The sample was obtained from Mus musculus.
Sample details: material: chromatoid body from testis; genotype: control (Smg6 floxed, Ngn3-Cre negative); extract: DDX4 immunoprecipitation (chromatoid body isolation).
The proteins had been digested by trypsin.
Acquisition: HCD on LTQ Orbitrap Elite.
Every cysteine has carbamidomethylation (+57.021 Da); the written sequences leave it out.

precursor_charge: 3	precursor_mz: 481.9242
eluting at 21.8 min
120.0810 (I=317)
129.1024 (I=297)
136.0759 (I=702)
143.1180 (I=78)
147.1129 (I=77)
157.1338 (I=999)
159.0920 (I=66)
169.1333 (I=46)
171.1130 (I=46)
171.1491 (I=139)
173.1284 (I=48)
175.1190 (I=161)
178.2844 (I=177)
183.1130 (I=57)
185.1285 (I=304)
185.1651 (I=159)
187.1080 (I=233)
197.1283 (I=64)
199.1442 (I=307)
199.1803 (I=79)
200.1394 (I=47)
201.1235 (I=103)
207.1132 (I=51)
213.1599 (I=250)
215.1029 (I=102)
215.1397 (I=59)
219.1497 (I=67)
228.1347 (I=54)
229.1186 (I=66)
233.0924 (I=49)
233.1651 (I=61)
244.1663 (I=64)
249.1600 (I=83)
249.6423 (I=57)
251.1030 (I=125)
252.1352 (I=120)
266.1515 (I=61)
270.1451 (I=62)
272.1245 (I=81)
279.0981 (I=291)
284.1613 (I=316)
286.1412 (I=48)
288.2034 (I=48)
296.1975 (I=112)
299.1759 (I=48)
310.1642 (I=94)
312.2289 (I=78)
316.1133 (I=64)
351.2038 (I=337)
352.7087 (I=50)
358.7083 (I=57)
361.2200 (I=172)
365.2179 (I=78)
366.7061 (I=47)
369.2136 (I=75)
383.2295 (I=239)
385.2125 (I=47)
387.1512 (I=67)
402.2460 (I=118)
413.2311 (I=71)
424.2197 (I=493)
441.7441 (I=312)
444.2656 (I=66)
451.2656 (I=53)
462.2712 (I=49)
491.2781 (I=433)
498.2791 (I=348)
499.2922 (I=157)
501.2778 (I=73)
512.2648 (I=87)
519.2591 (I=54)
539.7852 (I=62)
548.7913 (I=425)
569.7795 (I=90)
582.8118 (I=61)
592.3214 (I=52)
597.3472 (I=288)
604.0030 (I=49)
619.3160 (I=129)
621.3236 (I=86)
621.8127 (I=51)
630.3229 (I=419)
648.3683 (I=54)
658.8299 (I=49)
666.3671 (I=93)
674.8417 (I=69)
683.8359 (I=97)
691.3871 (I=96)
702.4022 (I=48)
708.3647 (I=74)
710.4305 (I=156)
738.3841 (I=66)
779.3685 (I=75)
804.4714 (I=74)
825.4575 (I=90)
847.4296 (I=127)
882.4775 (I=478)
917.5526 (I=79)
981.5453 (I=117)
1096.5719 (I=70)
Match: ALYDVGDIVHSVR
Assignment confidence: very strong, 99%
Other candidates: none close
Modified residues: none
Chemical formula: C64H102N18O20
Precursor mass error: -0.7 ppm
Cleavages seen: 10 of 12
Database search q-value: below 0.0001
Protein match: Lysine-specific demethylase 3A (Kdm3a, Q6PCM1)
Location: 730-742
Protein's organism: Mus musculus
Stretches of unproven order: A1-L2, S11-V12
Identified fragments:
175.1190: y1
361.2200: y3
498.2791: y4
249.6423: y4 2+
597.3472: y5
299.1759: y5 2+
710.4305: y6
825.4575: y7
413.2311: y7 2+
882.4775: y8
441.7441: y8 2+
981.5453: y9
491.2781: y9 2+
1096.5719: y10
548.7913: y10 2+
630.3229: y11 2+
185.1285: b2
539.7852: y10-H2O 2+
621.3236: y11-H2O 2+
621.8127: y11-NH3 2+
157.1338: a2
185.1651: int. IV-CO
187.1080: int. SV
201.1235: int. DI-CO
213.1599: int. IV
215.1029: int. DV
229.1186: int. DI
251.1030: int. YD-CO
272.1245: int. DVG
279.0981: int. YD
286.1412: int. GDI
387.1512: int. DVGD
136.0759: imm(Y)